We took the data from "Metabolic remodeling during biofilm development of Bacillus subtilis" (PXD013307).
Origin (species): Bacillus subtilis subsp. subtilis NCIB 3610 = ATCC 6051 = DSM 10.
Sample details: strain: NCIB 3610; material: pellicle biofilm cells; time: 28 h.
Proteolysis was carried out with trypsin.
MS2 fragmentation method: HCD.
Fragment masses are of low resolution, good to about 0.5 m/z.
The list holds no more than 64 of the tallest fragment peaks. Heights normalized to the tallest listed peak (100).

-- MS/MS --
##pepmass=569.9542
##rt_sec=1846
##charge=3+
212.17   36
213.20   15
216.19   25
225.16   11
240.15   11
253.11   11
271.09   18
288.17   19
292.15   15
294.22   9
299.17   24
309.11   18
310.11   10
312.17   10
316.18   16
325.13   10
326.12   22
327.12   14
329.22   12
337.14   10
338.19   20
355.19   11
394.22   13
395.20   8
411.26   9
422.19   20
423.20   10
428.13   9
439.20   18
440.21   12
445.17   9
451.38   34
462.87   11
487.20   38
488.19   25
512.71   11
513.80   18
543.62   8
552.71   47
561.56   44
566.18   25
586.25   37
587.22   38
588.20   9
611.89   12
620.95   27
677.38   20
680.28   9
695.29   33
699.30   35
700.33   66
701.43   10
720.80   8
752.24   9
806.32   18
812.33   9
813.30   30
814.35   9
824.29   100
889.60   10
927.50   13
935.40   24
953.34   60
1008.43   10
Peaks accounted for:
y2 294.22
y3 422.19
y7 752.24
y8 889.60
y8^2 445.17
y9^2 513.80
y11^2 620.95
y12^2 677.38
y13^2 720.80
b4 355.19
b4-17 338.19
a3 240.15
b4-18 or y9-18^3 337.14
Putative IDs: {"[-17.0265]-QGVSIVDHHTAASQFK": "very high"}
Chemical formula: C75H114N22O24 | Bonds covered: 8 of 15 | Protein: Nitric oxide synthase oxygenase (nos, O34453) | Neutral mass: 1706.841 Da